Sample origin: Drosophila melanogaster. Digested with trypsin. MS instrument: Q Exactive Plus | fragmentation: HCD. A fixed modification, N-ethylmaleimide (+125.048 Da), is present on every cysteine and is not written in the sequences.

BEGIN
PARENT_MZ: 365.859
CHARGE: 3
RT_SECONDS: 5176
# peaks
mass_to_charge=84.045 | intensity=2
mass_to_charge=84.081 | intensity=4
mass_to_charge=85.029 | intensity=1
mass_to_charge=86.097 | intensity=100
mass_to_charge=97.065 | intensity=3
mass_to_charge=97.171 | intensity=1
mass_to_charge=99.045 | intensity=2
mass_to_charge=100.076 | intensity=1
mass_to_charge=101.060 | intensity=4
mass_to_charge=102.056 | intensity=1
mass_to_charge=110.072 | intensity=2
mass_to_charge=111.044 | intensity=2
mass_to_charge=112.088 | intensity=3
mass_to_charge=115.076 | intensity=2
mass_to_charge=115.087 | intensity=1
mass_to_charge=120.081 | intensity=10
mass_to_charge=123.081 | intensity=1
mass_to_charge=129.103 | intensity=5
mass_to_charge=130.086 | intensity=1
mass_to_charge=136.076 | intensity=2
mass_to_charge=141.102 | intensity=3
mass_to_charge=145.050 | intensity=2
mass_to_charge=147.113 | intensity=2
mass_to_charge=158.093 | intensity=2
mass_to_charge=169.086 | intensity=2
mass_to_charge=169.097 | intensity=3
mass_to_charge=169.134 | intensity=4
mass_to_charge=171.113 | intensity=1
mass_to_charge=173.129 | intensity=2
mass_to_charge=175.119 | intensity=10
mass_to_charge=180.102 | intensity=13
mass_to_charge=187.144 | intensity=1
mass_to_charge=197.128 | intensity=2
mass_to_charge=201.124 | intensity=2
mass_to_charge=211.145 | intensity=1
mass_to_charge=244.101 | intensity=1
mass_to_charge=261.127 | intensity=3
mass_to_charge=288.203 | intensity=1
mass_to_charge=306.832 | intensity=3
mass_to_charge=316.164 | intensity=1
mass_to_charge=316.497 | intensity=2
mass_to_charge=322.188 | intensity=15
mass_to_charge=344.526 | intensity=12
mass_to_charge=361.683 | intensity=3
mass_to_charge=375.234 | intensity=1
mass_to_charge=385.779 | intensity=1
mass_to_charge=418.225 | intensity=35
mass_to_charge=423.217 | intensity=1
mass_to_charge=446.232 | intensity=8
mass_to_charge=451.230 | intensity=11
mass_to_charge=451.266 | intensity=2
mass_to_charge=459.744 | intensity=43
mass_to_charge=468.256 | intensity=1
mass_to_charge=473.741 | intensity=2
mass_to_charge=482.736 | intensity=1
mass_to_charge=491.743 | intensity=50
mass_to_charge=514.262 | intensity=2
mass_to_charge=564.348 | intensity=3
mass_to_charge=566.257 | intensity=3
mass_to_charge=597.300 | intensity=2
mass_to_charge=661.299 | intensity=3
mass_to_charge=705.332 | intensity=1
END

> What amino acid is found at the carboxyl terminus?
That is arginine (R).

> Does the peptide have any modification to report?
Yes, it has oxidation on M2.

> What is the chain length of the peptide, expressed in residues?
The peptide has 8 residues.

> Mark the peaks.
y1 +R 175.119, y2 +F 322.188, y3 +E 451.230, y4 +D 566.257, y5^2 +R 361.683, y6^2 +L 418.225, y7^2 +M[+15.9949] 491.743, b2 +IM[+15.9949] 261.127, y1-NH3 158.093, y5-NH3 705.332, y7-CH4SO^2 459.744, y7-H2O^2 482.736, b2-CH4SO 197.128, precursor-CH4SO^3 344.526, int(LRDE) 514.262, immonium E-H2O 84.045, immonium L/I 86.097, immonium E 102.056, immonium R-NH3 112.088, immonium F 120.081

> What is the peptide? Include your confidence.
- IM[+15.9949]LRDEFR (99%)

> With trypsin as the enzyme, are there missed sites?
No cut occurred after R4, so the count is 1.